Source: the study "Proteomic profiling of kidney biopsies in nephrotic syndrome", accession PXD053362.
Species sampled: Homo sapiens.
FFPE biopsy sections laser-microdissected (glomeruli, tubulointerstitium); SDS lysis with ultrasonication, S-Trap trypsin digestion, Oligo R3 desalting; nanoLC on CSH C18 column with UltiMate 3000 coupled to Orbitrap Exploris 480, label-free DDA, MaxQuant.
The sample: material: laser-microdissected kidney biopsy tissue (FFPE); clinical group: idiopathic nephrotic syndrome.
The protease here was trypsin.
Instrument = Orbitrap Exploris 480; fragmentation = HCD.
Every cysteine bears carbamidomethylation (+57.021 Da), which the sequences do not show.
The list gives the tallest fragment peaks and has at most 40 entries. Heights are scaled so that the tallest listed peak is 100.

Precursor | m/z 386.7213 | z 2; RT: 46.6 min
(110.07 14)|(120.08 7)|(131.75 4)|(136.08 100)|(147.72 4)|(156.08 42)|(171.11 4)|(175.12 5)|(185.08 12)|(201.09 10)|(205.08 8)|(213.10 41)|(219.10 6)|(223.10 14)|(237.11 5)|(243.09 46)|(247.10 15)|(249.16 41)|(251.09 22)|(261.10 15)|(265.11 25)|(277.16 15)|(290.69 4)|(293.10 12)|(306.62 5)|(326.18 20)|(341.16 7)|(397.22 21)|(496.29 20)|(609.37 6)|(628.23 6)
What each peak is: 156.08 y1 +H | 213.10 y2 +G | 326.18 y3 +L | 397.22 y4 +A | 496.29 y5 +V | 609.37 y6 +L | 277.16 b2 +YL | 249.16 a2 | 171.11 internal-VA | 110.07 imm(H) | 136.08 imm(Y)
Sequence: YLVALGH (prob. 99%)
Intensity explained: 58%
Bond coverage: 6 of 6
Protein's organism: Homo sapiens
Order not fixed by the main ion series: none